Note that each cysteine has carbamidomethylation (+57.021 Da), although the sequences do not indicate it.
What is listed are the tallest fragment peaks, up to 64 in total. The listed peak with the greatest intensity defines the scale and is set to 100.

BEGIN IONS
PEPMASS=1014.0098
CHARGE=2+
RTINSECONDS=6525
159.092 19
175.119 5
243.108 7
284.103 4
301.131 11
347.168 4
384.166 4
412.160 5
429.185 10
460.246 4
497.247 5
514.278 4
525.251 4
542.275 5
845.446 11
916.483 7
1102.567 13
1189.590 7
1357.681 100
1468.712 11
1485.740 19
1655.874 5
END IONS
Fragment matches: 175.119 = y(1); 347.168 = y(3); 460.246 = y(4); 845.446 = y(8); 916.483 = y(9); 1102.567 = y(10); 1189.590 = y(11); 1357.681 = y(13); 1485.740 = y(14); 1655.874 = y(16); 301.131 = b(2); 429.185 = b(4); 542.275 = b(5); 1468.712 = y(14)-NH3; 284.103 = b(2)-NH3; 412.160 = b(4)-NH3; 525.251 = b(5)-NH3; 514.278 = a(5); 243.108 = internal NAG; 159.092 = imm(W)
ID: WNAGIQPASWAANSLLGDR
Conf.: high
Mods: none
Bonds covered: 12 of 18
Precursor neutral mass: 2026.005 Da

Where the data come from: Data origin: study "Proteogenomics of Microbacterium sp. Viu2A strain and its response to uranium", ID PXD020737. Biological source: Microbacterium sp. Sample conditions: strain: Viu2A. Enzyme used for proteolysis: trypsin. The peptides were measured on Q Exactive HF.